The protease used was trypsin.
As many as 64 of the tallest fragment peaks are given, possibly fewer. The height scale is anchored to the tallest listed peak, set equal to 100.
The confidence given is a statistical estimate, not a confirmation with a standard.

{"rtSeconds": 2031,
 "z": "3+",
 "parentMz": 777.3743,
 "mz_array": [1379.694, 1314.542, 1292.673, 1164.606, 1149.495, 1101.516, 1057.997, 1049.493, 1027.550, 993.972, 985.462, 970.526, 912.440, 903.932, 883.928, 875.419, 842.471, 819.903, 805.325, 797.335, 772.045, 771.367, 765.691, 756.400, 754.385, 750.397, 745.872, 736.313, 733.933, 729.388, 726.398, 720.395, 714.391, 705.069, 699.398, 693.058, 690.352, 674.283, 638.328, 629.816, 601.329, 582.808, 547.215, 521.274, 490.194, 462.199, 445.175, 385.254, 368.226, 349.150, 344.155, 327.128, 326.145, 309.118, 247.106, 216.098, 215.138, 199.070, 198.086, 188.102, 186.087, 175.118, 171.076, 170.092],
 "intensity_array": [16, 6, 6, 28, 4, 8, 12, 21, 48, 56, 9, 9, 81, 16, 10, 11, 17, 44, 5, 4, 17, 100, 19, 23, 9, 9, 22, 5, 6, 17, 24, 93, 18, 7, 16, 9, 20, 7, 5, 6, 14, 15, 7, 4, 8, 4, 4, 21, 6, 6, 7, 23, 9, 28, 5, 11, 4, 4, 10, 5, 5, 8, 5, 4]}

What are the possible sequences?
QSQYGQMQSQHGQLQSEPIR
Reliability: 0.90
Could also be: none close

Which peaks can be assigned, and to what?
175.12 is y(1); 186.09 is internal GQ; 188.10 is a(2); 198.09 is b(2)-18; 199.07 is b(2)-17; 216.10 is b(2); 326.15 is b(3)-18; 327.13 is b(3)-17; 344.16 is b(3); 349.15 is internal QYG; 368.23 is y(3)-17; 385.25 is y(3); 490.19 is b(4)-17; 547.22 is b(5)-17; 582.81 is y(10)(2+); 601.33 is y(5); 638.33 is y(11)-17(2+); 674.28 is b(6)-18; 690.35 is y(12)(2+); 729.39 is y(6); 745.87 is y(13)-17(2+); 754.39 is y(13)(2+); 771.37 is parent-18(3+); 805.33 is b(7)-18; 819.90 is y(14)(2+); 842.47 is y(7); 875.42 is y(15)-17(2+); 883.93 is y(15)(2+); 903.93 is y(16)-17(2+); 912.44 is y(16)(2+); 970.53 is y(8); 985.46 is y(17)-17(2+); 993.97 is y(17)(2+); 1027.55 is y(9); 1049.49 is y(18)-17(2+); 1058.00 is y(18)(2+); 1101.52 is y(19)(2+); 1164.61 is y(10); 1292.67 is y(11); 1379.69 is y(12)

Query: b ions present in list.
b2 and b3.

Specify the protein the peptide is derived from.
GYF domain-containing protein (At1g27430, F4HSW8), residues 931 to 950; the same sequence is also encoded elsewhere (other genes: 5).

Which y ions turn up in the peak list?
y1, y3, y5, y6, y7, y8, y9, y10, y11, y12, y13, y14, y15, y16, y17, y18 and y19.

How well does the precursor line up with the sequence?
theoretical_mz=777.3696; error=+6.1 ppm.